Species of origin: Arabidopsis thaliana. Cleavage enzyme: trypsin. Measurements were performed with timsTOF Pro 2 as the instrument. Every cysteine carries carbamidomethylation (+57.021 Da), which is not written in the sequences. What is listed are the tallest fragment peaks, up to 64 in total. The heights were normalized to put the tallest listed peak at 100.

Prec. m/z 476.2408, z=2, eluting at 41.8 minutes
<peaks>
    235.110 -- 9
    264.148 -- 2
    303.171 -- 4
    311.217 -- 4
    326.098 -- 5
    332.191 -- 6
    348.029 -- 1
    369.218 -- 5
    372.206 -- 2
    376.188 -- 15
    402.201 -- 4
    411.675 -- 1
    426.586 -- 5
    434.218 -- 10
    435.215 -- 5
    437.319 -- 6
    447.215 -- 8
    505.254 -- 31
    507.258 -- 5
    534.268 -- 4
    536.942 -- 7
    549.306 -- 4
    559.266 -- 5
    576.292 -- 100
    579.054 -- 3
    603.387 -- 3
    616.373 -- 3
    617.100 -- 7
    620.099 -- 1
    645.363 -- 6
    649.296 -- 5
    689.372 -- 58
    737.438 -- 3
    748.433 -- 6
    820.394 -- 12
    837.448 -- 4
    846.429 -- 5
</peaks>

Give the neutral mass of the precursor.
950.467 Da [(m/z − 1.00728) × 2].

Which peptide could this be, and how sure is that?
DFLAAMQR
Estimated probability: 99%

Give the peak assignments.
235.110: a2, 376.188: b3, 434.218: y3, 447.215: b4, 505.254: y4, 559.266: y5-NH3, 576.292: y5, 649.296: b6, 689.372: y6

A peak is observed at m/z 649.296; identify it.
The identity of the m/z 649.296 peak is b6: the first 6 residues (DFLAAM), charge 1+.

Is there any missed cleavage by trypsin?
None were missed.